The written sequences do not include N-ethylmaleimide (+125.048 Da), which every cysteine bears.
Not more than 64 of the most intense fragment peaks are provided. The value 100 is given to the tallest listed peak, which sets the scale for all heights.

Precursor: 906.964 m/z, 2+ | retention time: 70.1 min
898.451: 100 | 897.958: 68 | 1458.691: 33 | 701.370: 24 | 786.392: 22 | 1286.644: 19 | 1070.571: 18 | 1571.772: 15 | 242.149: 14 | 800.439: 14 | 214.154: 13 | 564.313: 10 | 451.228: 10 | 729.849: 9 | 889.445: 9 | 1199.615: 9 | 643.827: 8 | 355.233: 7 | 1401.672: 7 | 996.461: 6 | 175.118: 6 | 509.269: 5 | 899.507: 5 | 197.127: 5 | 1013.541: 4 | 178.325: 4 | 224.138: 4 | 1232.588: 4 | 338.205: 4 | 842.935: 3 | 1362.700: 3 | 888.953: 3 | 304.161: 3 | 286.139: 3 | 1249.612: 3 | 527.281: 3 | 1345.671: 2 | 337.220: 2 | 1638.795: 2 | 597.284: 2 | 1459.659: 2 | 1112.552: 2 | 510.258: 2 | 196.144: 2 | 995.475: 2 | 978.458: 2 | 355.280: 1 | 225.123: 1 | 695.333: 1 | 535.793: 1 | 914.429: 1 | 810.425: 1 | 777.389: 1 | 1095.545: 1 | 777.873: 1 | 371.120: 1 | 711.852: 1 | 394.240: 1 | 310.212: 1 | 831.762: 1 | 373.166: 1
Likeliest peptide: QLIGDSEGNVVHLFER (prob. 0.99)
Modified residues: none
Elemental formula: C79H125N23O26
Calculated monoisotopic mass: 1811.9166 Da
Explained intensity: 93%
Bonds covered: 15 of 15
Precursor neutral mass: 1811.913 Da
Order not shown by the fragments: none
Matched peaks:
m/z 175.12: y(1)+
m/z 304.16: y(2)+
m/z 451.23: y(3)+
m/z 564.31: y(4)+
m/z 701.37: y(5)+
m/z 800.44: y(6)+
m/z 899.51: y(7)+
m/z 1013.54: y(8)+
m/z 1070.57: y(9)+
m/z 535.79: y(9)++
m/z 1199.62: y(10)+
m/z 1286.64: y(11)+
m/z 643.83: y(11)++
m/z 1401.67: y(12)+
m/z 1458.69: y(13)+
m/z 729.85: y(13)++
m/z 1571.77: y(14)+
m/z 786.39: y(14)++
m/z 842.94: y(15)++
m/z 242.15: b(2)+
m/z 355.23: b(3)+
m/z 527.28: b(5)+
m/z 1112.55: b(11)+
m/z 1249.61: b(12)+
m/z 1362.70: b(13)+
m/z 1638.80: b(15)+
m/z 777.39: y(14)-H2O++
m/z 777.87: y(14)-NH3++
m/z 224.14: b(2)-H2O+
m/z 225.12: b(2)-NH3+
m/z 337.22: b(3)-H2O+
m/z 338.21: b(3)-NH3+
m/z 394.24: b(4)-H2O+
m/z 509.27: b(5)-H2O+
m/z 510.26: b(5)-NH3+
m/z 597.28: b(6)-NH3+
m/z 995.48: b(10)-H2O+
m/z 996.46: b(10)-NH3+
m/z 1232.59: b(12)-NH3+
m/z 1345.67: b(13)-NH3+
m/z 214.15: a(2)+
m/z 897.96: prec-H2O++
m/z 898.45: prec-NH3++
m/z 286.14: IGD internal

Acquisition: The study's record names Yarrowia lipolytica and Rhodotorula toruloides. The sample: strain: IFO0880; material: cells; method: label-free data-dependent acquisition, Orbitrap Fusion Lumos. Digestion protease: trypsin. The technique used to fragment the peptides was HCD.